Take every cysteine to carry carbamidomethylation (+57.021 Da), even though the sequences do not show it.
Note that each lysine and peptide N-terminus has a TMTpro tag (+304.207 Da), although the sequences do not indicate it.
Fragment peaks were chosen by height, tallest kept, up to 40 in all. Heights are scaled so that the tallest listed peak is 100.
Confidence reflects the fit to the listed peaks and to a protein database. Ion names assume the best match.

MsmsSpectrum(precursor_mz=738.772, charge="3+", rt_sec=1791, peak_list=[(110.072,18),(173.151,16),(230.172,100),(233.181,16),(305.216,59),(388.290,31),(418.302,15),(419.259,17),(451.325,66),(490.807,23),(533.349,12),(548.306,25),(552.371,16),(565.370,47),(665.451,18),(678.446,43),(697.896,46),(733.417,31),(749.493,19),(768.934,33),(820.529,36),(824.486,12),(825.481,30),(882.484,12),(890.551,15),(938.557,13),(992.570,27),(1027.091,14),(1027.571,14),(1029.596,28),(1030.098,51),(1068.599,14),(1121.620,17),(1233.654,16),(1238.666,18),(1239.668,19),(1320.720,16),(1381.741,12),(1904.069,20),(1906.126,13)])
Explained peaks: 451.325 (y1 +K), 565.370 (y2 +N), 678.446 (y3 +L), 749.493 (y4 +A), 820.529 (y5 +A), 992.570 (y7 +GD), 1121.620 (y8 +E), 419.259 (b1 +N), 548.306 (b2 +E), 490.807 (b3++ +K), 697.896 (b7++), 733.417 (b8++ +A), 768.934 (b9++ +A), 825.481 (b10++ +L), 882.484 (b11++ +N), 305.216 (intact tag)
Candidate: NEKLEGDAALNK - 0.99
Modifications: only the fixed ones | Elemental formula: C78[13C]21H167N19[15N]6O30 | Cleavages seen: 10 of 11 | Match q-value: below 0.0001 | Precursor neutral mass: 2213.294 Da

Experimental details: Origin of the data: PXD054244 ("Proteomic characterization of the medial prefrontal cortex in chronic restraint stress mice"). Species: Mus musculus. Sample conditions: material: medial prefrontal cortex. Proteolytic enzyme: trypsin. For these measurements the instrument was Orbitrap Fusion Lumos.